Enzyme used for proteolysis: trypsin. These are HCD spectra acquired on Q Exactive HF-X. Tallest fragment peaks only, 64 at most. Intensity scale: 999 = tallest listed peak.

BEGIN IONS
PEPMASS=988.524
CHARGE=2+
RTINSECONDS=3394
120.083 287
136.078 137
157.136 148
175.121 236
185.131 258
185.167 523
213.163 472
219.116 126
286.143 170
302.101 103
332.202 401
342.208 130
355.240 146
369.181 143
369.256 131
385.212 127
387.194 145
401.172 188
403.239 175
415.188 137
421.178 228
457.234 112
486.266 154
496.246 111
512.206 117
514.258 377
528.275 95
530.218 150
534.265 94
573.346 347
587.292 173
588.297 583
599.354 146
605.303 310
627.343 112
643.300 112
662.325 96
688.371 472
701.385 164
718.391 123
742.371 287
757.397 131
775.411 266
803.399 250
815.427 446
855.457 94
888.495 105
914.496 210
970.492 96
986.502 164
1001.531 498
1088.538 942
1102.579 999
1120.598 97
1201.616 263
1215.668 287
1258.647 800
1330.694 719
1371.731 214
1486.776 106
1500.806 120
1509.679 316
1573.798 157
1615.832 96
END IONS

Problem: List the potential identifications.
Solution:
  AIFASDLGLTPSN[Deamidated]DGEVIR (prob. 85%)

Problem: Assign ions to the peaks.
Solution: 175.121 = y1 | 573.346 = y5 | 688.371 = y6 | 803.399 = y7 | 1088.538 = y10 | 1201.616 = y11 | 1258.647 = y12 | 1371.731 = y13 | 1573.798 = y15 | 185.131 = b2 | 332.202 = b3 | 403.239 = b4 | 605.303 = b6 | 718.391 = b7 | 775.411 = b8 | 888.495 = b9 | 587.292 = b6-H2O | 757.397 = b8-H2O | 157.136 = a2 | 286.143 = int(DLG) | 302.101 = int(DGE) | 342.208 = int(EVI) | 387.194 = int(ASDL) | 401.172 = int(TPSN[Deamidated]) | 421.178 = int(FASD) | 120.083 = F immonium